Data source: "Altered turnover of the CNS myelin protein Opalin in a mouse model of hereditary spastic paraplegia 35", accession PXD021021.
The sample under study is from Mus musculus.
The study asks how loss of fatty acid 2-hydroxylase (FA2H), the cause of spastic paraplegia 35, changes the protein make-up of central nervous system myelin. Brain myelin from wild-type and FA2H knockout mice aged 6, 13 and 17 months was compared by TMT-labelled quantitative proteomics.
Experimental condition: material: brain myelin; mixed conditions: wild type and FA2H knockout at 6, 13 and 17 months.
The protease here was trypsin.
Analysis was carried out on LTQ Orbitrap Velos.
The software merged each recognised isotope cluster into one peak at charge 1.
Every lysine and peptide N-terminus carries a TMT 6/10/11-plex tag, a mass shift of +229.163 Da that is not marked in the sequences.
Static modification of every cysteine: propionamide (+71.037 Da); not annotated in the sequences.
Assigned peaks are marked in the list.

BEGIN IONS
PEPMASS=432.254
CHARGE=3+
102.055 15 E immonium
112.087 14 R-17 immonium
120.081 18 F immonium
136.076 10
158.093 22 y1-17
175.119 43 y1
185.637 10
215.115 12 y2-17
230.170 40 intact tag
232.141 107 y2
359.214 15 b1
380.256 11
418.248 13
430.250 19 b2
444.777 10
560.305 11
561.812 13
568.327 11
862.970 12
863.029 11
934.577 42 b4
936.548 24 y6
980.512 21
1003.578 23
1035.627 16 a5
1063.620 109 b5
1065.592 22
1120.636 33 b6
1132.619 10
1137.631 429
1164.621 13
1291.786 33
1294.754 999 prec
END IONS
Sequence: EAFKEGR
Confidence: 0.98
PTMs: only the fixed ones
Elemental formula: C52[13C]8H97N13[15N]2O16
Theoretical neutral mass: 1293.7447 Da
Explained intensity: 70%
Cleavages seen: 5 of 6
Source protein: Aldehyde dehydrogenase family 3 member B1 (Aldh3b1, Q80VQ0)
Residues whose order the peaks leave open: F3-K4